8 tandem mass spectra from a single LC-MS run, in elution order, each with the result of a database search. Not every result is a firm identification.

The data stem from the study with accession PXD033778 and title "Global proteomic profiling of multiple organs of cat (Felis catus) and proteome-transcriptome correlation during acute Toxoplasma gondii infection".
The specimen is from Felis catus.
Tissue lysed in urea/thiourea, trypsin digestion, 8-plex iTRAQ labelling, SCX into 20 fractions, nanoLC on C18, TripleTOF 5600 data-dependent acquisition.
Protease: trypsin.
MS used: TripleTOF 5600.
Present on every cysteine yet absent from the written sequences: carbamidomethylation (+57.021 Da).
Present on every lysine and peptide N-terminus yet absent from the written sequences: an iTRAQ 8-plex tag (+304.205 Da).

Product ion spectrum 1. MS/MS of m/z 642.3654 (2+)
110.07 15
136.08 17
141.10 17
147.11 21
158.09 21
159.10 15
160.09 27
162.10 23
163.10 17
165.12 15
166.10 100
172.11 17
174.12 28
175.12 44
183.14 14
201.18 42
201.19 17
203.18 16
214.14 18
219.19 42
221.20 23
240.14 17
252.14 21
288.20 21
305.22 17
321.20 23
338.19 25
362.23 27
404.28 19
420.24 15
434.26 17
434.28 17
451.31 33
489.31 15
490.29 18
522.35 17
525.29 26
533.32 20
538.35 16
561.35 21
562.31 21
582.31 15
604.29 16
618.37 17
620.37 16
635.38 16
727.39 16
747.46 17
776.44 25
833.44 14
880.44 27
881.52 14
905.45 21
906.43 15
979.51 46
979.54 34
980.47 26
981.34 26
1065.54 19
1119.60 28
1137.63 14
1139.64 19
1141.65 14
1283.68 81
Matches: unassigned

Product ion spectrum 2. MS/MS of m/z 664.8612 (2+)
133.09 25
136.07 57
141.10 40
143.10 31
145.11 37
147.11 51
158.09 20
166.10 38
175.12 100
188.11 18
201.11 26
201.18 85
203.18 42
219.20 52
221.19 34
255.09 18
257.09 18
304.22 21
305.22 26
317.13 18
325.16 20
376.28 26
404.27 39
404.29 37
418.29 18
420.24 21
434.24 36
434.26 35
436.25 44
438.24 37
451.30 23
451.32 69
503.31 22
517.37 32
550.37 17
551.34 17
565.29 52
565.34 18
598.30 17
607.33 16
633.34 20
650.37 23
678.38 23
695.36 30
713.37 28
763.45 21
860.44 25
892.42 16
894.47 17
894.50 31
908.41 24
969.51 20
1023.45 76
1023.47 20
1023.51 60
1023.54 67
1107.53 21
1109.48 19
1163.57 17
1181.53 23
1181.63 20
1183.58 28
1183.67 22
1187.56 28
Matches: unknown

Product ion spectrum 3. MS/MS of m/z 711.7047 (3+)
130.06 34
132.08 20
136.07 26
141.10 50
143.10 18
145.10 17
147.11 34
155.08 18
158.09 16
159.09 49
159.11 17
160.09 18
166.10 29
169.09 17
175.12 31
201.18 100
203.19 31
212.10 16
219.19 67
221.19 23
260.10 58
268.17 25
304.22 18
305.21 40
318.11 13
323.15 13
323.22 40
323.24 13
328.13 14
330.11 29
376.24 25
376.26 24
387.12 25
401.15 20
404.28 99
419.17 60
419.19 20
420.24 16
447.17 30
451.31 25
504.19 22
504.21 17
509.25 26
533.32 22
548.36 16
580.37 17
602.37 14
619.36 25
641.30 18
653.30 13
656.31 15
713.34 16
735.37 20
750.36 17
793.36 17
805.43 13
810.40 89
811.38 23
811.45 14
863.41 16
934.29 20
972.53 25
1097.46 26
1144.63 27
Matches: none found

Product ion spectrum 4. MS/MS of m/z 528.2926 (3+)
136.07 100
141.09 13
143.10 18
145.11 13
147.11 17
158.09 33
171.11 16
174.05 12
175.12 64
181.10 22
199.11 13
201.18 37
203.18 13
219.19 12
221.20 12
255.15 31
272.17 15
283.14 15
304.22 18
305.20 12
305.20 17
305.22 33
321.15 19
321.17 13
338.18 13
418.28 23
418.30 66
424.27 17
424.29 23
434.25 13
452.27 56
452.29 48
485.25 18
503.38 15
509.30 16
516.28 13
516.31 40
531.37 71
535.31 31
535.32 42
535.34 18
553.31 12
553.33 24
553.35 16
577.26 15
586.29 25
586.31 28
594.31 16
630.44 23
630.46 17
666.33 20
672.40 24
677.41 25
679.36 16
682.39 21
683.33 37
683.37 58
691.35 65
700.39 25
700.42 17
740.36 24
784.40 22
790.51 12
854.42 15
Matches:
* FTFVTPTFYR (confidence 0.90)
Bond coverage: 8 of 9 | Protein: Sema domain-containing protein (PLXNA1, A0ABI7X2V3) | Position in protein: 972-981
Ions assigned: 136.07 [Y immonium]; 158.09 [y1-NH3]; 175.12 [y1]; 321.15 [y2-NH3]; 338.18 [y2]; 424.29 [a1]; 452.29 [b1]; 485.25 [y3]; 535.32 [b2-H2O]; 553.33 [b2]; 586.29 [y4]; 666.33 [y5-NH3]; 672.40 [a3]; 682.39 [b3-H2O]; 700.39 [b3]; 784.40 [y6]

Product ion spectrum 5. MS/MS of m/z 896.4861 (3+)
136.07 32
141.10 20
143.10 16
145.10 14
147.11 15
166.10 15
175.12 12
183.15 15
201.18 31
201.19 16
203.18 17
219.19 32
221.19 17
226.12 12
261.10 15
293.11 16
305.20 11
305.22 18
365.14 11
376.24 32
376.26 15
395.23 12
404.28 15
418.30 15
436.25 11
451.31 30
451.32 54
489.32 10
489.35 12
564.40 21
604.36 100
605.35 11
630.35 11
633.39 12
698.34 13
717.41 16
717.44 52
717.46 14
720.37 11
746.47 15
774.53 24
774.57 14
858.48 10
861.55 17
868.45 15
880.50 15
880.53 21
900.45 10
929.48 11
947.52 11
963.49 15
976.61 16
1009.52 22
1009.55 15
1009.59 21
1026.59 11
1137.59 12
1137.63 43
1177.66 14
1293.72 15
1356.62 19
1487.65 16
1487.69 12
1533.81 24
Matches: none found

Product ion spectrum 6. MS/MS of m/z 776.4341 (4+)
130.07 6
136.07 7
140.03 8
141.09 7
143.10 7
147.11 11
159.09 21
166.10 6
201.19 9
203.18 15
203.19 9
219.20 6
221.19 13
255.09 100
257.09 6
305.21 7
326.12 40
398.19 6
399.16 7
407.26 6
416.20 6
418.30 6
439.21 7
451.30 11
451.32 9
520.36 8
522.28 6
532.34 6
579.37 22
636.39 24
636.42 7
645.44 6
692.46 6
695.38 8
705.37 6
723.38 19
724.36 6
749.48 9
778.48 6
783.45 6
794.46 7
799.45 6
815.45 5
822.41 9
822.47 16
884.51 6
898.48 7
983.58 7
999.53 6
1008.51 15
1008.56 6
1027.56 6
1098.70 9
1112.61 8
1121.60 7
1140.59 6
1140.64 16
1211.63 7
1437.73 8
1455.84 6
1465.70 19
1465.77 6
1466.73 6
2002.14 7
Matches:
* TTSEVWLIDGLSPWDPPVLIQK (confidence 0.90)
Bond coverage: 7 of 21 | Protein: Prolyl endopeptidase (PREPL, A0ABI7XZ25) | Position in protein: 272-293
Ions assigned: 159.09 [W immonium]; 305.21 [tag ion]; 451.32 [y1]; 579.37 [y2]; 692.46 [y3]; 695.38 [a4]; 705.37 [b4-H2O]; 723.38 [b4]; 783.45 [y11-H2O^2]; 1008.51 [b6]; 1098.70 [y7]; 1121.60 [b7]

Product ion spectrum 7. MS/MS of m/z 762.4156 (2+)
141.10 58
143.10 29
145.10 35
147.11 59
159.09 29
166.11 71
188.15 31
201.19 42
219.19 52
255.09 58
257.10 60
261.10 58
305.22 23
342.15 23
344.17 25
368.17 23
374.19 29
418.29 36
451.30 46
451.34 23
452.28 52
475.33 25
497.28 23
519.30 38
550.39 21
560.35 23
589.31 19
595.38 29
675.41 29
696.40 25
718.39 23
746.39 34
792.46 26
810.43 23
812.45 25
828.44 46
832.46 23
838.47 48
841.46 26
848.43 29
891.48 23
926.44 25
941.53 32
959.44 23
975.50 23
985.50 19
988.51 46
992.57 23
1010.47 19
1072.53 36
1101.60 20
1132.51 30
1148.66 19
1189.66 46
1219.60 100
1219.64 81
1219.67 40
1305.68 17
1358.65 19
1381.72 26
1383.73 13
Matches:
* FMIYELFTR (confidence 0.35)
* other (confidence 0.65)
Ions assigned: 452.28 [b1]; 519.30 [y4-NH3]; 696.40 [b3]; 828.44 [y6]; 841.46 [b4-H2O]; 988.51 [b5]; 1072.53 [y8]; 1101.60 [b6]

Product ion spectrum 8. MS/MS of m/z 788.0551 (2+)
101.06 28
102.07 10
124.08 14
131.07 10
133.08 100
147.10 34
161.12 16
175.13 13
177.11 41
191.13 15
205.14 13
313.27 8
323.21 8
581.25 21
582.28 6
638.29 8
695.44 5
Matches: unidentified